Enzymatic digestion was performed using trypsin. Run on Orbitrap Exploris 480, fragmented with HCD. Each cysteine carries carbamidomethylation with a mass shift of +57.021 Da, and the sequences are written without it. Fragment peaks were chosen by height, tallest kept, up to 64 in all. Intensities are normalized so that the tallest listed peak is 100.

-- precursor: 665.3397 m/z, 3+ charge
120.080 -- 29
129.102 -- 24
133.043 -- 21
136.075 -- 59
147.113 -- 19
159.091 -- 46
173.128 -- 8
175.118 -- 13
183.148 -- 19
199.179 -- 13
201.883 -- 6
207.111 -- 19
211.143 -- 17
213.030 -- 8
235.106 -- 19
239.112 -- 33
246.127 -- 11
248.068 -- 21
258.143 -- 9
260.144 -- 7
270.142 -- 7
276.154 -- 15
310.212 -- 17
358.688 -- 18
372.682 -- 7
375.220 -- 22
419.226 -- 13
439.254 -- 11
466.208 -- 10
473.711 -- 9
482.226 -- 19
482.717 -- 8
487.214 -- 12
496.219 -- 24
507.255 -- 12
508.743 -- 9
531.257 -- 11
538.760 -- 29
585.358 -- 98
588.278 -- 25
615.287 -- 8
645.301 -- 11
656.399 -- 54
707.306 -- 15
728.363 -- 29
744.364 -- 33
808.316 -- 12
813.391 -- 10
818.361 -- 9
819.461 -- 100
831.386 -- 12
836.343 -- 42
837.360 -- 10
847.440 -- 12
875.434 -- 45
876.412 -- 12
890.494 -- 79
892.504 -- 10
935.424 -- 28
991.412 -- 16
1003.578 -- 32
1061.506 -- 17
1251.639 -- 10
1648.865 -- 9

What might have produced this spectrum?
* THKDYVSCLAYAPIVEK - very strong, 99%

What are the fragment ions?
147.113 → y1
276.154 → y2
375.220 → y3
585.358 → y5
656.399 → y6
819.461 → y7
890.494 → y8
1003.578 → y9
239.112 → b2
482.226 → b4
645.301 → b5
744.364 → b6
372.682 → b6²⁺
831.386 → b7
991.412 → b8
496.219 → b8²⁺
588.278 → b10²⁺
129.102 → y1-H2O
258.143 → y2-H2O
813.391 → b7-H2O
487.214 → b8-H2O²⁺
183.148 → internal PI-CO
207.111 → internal AY-CO
211.143 → internal PI
235.106 → internal AY
248.068 → internal SC
310.212 → internal PIV
419.226 → internal LAYA
439.254 → internal PIVE
133.043 → Imm-C(cam)
136.075 → Imm-Y

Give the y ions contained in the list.
y1, y2, y3, y5, y6, y7, y8 and y9.

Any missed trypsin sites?
After K3; 1 in total.